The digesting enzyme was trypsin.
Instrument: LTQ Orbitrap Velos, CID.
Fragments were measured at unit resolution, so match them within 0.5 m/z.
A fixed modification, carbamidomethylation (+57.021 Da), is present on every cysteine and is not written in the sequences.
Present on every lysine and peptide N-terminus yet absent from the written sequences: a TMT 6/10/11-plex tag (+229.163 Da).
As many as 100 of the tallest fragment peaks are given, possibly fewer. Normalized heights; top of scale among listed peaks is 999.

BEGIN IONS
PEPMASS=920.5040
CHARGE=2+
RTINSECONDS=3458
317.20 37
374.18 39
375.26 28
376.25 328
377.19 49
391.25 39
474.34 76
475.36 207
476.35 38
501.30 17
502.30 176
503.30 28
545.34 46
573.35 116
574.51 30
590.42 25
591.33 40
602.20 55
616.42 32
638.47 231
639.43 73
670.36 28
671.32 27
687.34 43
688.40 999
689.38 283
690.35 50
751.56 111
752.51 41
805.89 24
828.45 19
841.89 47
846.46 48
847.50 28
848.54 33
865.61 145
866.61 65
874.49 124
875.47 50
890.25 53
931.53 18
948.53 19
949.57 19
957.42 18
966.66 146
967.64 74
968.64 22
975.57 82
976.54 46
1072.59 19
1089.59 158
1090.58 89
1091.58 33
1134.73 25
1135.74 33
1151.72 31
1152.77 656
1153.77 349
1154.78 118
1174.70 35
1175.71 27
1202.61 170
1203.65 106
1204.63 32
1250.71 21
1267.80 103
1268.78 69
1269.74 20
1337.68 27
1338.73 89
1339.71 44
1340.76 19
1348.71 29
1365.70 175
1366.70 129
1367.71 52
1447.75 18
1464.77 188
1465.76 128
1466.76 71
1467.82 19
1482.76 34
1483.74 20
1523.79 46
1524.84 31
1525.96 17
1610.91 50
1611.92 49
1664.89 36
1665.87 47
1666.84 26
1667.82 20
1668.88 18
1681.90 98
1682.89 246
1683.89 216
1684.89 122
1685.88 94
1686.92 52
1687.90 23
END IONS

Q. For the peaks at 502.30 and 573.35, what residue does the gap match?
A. The two peaks differ by 71.05; this matches alanine (A), residue mass 71.04.

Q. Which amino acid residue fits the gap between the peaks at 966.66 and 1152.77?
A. Gap of 186.11 observed, consistent with residue mass 186.08 for tryptophan (W).

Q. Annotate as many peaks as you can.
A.
b1: 317.20
b2: 374.18
y1: 376.25
y1 isotope: 377.19
a3: 474.34
y2: 475.36
y2 isotope: 476.35
b3: 502.30
b3 isotope: 503.30
a4: 545.34
b4: 573.35
b4 isotope: 574.51
y3: 638.47
y3 isotope: 639.43
b5-H2O: 670.36
b5: 688.40
b5 isotope: 689.38
y4: 751.56
y4 isotope: 752.51
a6: 846.46
y5-NH3: 848.54
y5: 865.61
y5 isotope: 866.61
b6: 874.49
b6 isotope: 875.47
y6-NH3: 949.57
y6: 966.66
y6 isotope: 967.64
b7: 975.57
b7 isotope: 976.54
b8-NH3: 1072.59
b8: 1089.59
b8 isotope: 1090.58
y7-H2O: 1134.73
y7-NH3: 1135.74
y7: 1152.77
y7 isotope: 1153.77
a9: 1174.70
b9: 1202.61
b9 isotope: 1203.65
y8-NH3: 1250.71
y8: 1267.80
y8 isotope: 1268.78
a10: 1337.68
y9: 1338.73
y9 isotope: 1339.71
b10-NH3: 1348.71
b10: 1365.70
b10 isotope: 1366.70
b11-NH3: 1447.75
b11: 1464.77
b11 isotope: 1465.76
y11: 1523.79
y11 isotope: 1524.84

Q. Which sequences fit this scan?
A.
  SGQADWTNLYVK - 0.99

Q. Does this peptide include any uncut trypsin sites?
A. None.

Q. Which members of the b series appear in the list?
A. b1, b2, b3, b4, b5, b6, b7, b8, b9, b10 and b11.

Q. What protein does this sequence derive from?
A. PABP (PECAL_4P09310, A0A8J2WZE2), residues 182 to 193 (other genes whose proteins hold it: 1).

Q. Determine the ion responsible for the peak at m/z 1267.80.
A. m/z 1267.80 represents y8, namely the last 8 residues (DWTNLYVK), charge 1+.